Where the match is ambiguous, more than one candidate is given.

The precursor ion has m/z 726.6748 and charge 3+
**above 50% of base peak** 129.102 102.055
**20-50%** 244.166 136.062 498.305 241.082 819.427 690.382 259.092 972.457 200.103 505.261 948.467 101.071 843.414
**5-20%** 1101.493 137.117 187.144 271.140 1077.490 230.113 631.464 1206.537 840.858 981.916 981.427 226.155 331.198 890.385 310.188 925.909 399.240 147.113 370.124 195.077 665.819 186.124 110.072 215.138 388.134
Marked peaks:
147.113 → y1
244.166 → y2
331.198 → y3
505.261 → y5
690.382 → y7
819.427 → y8
948.467 → y9
1077.490 → y10
1206.537 → y11
840.858 → y15 2+
890.385 → y16 2+
925.909 → y17 2+
399.240 → b4
498.305 → b5
843.414 → b8
972.457 → b9
1101.493 → b10
129.102 → y1-H2O
226.155 → y2-H2O
981.427 → y18-NH3 2+
310.188 → b3-H2O
186.124 → internal GK
200.103 → internal AQ
241.082 → internal EE-H2O
259.092 → internal EE
271.140 → internal AQA
370.124 → internal EEE-H2O
388.134 → internal EEE
101.071 → Imm-Q
102.055 → Imm-E
ID: KAQAVSEEEEEEEGKSSSPK
Certainty: almost certain, 99%
Runners-up: n/a
Elemental formula: C88H144N24O40 | Calculated monoisotopic mass: 2176.9972 Da | Precursor mass error: +2.5 ppm | Precursor neutral mass: 2177.003 Da | Stretches of unproven order: K1-Q3, S6-E8, G14-K15

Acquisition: The origin of the sample is Homo sapiens. Sample details: strain: HEK293T; material: nuclear extract pull-down; extract: mononucleosome pull-down, in-gel digest; bait: H2AK119ub1 mononucleosome and unmodified H2A mononucleosome mixed. The protease here was trypsin. Acquisition details: instrument Q Exactive, fragmentation HCD.